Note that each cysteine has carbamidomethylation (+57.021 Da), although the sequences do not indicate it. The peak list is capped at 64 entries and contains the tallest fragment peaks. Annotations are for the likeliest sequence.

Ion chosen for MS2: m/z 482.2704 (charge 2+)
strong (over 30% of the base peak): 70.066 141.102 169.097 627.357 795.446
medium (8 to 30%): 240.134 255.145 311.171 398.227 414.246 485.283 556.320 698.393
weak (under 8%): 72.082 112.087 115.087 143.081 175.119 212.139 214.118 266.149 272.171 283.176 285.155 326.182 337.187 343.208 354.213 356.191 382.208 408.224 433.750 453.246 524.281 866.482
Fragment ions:
175.119 y1
272.171 y2
343.208 y3
414.246 y4
485.283 y5
556.320 y6
627.357 y7
698.393 y8
795.446 y9
398.227 y9++
866.482 y10
433.750 y10++
169.097 b2
266.149 b3
337.187 b4
408.224 b5
255.145 y2-NH3
326.182 y3-NH3
141.102 a2
115.087 int(AA-CO)
143.081 int(AA)
214.118 int(AAA)
240.134 int(APA)
285.155 int(AAAA)
311.171 int(APAA)
382.208 int(PAAAA)
453.246 int(PAAAAA)
70.066 imm P
112.087 imm R-NH3
Rank 1: PAPAAAAAAPR
Reliability: firm, 99%
Mods: none
Error: -3.6 ppm
Matched intensity: 97%
Cleavages seen: 10 of 10
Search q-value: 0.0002
Protein match: Dihydrolipoyllysine-residue succinyltransferase component of 2-oxoglutarate dehydrogenase complex (sucB, A0A0H3C529)
Residues: 157-167
Observed mass: 962.526 Da
Termini: one end was not made by the enzyme
Residues the ladder does not order: none

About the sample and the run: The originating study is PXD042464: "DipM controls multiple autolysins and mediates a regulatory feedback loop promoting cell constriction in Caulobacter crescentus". Material from Caulobacter vibrioides was analysed. Sample details: strain: NA1000 derivative; material: cells; extract: anti-FLAG co-immunoprecipitation after formaldehyde crosslinking. Peptides were produced with trypsin as the protease. Note that the data were acquired on Q Exactive Plus with HCD fragmentation.